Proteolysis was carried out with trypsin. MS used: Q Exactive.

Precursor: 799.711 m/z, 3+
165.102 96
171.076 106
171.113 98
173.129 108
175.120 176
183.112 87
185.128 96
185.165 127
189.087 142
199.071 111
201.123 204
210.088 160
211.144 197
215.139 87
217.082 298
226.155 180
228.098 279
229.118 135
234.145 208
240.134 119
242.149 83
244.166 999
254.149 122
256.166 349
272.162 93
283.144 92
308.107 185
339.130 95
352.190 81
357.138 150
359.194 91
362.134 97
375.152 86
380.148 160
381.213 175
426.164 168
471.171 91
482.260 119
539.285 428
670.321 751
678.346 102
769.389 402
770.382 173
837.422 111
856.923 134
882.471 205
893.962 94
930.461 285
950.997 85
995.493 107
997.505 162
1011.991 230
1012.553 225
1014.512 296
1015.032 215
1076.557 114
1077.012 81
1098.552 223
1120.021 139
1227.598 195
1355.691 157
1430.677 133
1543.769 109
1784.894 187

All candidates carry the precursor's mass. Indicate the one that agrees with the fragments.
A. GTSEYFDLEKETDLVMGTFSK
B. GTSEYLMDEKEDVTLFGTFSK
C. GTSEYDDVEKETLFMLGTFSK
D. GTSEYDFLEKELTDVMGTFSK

Select A (GTSEYFDLEKETDLVMGTFSK). How many b and y ions does each candidate match? 17 for A, 8 for B, 8 for C and 14 for D.

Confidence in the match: secure, 99%
Fragment annotation: y2 (234.145) | y3 (381.213) | y4 (482.260) | y5 (539.285) | y6 (670.321) | y7 (769.389) | y8 (882.471) | y9 (997.505) | y10 (1098.552) | y11 (1227.598) | y12 (1355.691) | y12(2+) (678.346) | y15(2+) (856.923) | y16(2+) (930.461) | y17(2+) (1011.991) | y19(2+) (1120.021) | b4 (375.152) | b3-18 (228.098) | b4-18 (357.138) | internal KET (359.194) | internal SEY-18 (362.134) | internal SEY (380.148) | internal YFD (426.164)